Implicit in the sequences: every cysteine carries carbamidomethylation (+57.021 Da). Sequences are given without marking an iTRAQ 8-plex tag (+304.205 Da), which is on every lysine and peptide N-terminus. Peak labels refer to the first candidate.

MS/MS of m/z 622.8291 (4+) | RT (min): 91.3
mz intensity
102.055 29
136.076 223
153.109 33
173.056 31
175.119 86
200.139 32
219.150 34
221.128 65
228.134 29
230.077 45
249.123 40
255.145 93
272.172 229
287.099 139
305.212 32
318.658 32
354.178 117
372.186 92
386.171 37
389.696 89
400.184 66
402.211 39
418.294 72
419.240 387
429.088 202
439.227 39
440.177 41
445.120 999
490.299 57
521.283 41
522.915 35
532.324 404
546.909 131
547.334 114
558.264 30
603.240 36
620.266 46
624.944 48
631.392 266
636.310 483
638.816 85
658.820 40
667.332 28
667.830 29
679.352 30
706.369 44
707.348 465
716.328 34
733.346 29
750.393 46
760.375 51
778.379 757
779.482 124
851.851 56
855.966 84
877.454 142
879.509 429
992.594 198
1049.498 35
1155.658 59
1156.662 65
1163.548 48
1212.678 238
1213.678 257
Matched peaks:
- imm. Y, 136.076
- int GD, 173.056
- y1, 175.119
- int NI-CO, 200.139
- int TF-CO, 221.128
- int NI, 228.134
- int DN, 230.077
- int TF, 249.123
- y2-NH3, 255.145
- y2, 272.172
- int GDN, 287.099
- whole tag, 305.212
- int VGDN, 386.171
- int GDNI, 400.184
- y3-NH3, 402.211
- y3, 419.240
- b2, 521.283
- y4, 532.324
- y5, 631.392
- b3, 636.310
- a4, 679.352
- b4, 707.348
- b5-H2O, 760.375
- y15(2+), 855.966
- b6, 877.454
- y7, 879.509
- y8, 992.594
- b8, 1049.498
- y9, 1155.658
- y9 iso1, 1156.662
- b9, 1163.548
- y10, 1212.678
- y10 iso1, 1213.678
Possible sequences: {"DTDAAVGDNIGYITFVLFPR": "very high, 99%"}
Formula: C107[13C]7H174N27[15N]O34
Monoisotopic mass: 2487.2952 Da
Mass error: -3.2 ppm
Share of listed intensity explained: 58%
Bond coverage: 16 of 19
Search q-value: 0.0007
Source protein: Actin-related protein 2/3 complex subunit 2 (Arpc2, P85970)

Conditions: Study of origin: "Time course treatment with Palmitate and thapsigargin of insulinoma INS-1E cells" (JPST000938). Sample organism: Rattus rattus. Conditions of this sample: material: INS-1E insulinoma cells; strain: INS-1E. Digestion was done with trypsin. Fragment spectra were generated by HCD and measured on LTQ Orbitrap Velos.